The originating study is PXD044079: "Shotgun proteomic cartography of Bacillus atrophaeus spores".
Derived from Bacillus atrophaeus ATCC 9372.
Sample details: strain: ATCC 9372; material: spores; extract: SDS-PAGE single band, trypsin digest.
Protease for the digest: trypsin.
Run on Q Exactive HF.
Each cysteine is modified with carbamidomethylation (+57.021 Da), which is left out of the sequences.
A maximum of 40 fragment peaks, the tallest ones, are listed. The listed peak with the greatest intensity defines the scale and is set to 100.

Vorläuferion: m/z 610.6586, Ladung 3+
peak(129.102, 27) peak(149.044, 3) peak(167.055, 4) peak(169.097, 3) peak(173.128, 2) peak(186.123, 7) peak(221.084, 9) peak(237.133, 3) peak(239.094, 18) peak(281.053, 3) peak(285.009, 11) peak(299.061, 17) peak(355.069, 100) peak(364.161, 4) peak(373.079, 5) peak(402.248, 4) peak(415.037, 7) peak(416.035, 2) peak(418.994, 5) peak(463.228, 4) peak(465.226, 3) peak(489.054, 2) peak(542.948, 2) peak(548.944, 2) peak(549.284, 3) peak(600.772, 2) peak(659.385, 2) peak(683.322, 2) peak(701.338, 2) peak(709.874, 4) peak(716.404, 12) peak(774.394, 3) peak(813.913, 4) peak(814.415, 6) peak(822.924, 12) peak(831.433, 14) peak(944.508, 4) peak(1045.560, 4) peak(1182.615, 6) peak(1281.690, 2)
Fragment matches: 169.10 b2-NH3; 186.12 b2; 364.16 internal-PEH; 402.25 y4; 463.23 internal-PEHV; 549.28 b5; 659.39 y7; 701.34 internal-PEHVHT; 709.87 y14^2; 716.40 y8; 774.39 y15^2; 813.91 y16-H2O^2; 814.42 y9-NH3; 822.92 y16^2; 831.43 y9; 944.51 y10; 1045.56 y11; 1182.62 y12; 1281.69 y13
Peptide call: GKPEHVHTLN[Deamidated]GSGLAVGR
How sure: 0.99
Not ruled out: nothing close
Elemental formula: C78H128N26O25; Monoisotopic mass: 1828.9544 Da; Error: -0.2 ppm; Explained intensity: 30%; Bond coverage: 11 of 17; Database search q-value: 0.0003; Protein: Serine--tRNA ligase (serS, A0ABM5M3A6); Residues: 374-391; Protein's organism: Bacillus atrophaeus; Precursor neutral mass: 1828.954 Da; Order taken from the database: G1-K2, S12-L14, A15-R18